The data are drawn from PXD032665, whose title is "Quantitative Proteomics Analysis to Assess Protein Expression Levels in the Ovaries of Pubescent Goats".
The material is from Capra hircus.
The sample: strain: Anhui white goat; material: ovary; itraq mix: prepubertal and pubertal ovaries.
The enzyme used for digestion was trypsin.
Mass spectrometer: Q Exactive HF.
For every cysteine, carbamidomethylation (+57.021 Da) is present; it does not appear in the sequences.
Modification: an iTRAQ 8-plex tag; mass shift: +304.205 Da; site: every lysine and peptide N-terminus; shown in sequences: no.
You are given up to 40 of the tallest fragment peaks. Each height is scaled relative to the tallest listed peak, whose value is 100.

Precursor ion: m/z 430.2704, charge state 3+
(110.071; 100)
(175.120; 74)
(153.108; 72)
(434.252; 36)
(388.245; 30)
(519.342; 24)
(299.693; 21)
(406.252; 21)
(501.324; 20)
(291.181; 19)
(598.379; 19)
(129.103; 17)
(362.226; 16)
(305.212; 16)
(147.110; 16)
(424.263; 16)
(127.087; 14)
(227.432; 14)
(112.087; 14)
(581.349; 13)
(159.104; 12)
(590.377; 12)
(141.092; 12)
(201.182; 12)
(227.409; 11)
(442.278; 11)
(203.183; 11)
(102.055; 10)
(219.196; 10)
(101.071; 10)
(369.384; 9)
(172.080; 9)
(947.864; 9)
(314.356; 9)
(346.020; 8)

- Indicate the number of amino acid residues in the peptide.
  9 residues.

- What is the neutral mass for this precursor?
  Take the m/z, subtract 1.00728, multiply what remains by 3, and you get 1287.789 Da.

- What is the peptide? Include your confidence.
  TLATPAVRR 99%

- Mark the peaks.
  175.12,y1
501.32,y4
598.38,y5
299.69,y5^2
442.28,y8^2
406.25,b1
519.34,b2
590.38,b3
581.35,y5-NH3
291.18,y5-NH3^2
424.26,p-H2O^3
112.09,imm(R-NH3)
305.21,whole tag

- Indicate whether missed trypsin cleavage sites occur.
  n = 1; after R8.

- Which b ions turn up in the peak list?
  b1, b2 and b3.